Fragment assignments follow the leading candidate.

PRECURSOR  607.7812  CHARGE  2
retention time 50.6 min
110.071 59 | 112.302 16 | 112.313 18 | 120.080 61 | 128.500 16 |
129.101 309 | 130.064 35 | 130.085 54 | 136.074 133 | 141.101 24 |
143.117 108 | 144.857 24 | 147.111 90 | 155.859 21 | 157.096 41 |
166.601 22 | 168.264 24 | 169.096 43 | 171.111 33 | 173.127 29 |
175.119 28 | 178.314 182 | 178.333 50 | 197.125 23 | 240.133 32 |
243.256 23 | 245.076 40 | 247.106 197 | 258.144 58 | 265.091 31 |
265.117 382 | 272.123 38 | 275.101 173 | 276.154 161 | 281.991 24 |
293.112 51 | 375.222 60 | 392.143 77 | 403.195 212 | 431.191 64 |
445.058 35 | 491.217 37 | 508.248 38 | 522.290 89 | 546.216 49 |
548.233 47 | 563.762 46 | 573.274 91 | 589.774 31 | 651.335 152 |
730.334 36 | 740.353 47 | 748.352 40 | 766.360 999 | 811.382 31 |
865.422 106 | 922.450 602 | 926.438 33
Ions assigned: y1 +K (147.111), y2 +E (276.154), y3 +V (375.222), y4 +F (522.290), y5 +E (651.335), y6 +D (766.360), y7 +V (865.422), y8 +G (922.450), b2 +EY (293.112), y1-H2O (129.101), y1-NH3 (130.085), y2-H2O (258.144), y6-H2O (748.352), b2-H2O (275.101), b4-H2O (431.191), b5-H2O (546.216), a2 (265.117), int(GV) (157.096), int(DE) (245.076), int(GVD) (272.123), int(DEF) (392.143), F immonium (120.080), Y immonium (136.074)
Candidates: {"EYGVDEFVEK": "confident"}
Modified residues: none | Molecular formula: C55H79N11O20 | Precursor mass error: -2.0 ppm | Cleavages seen: 8 of 9 | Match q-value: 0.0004 | Measured neutral mass: 1213.548 Da | Residues the ladder does not order: E1-Y2

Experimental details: Species listed for the study: Yarrowia lipolytica and Rhodotorula toruloides. Recorded for this sample: strain: IFO0880; material: cells; method: label-free data-dependent acquisition, Orbitrap Fusion Lumos. Digested with trypsin. Dissociation method: HCD.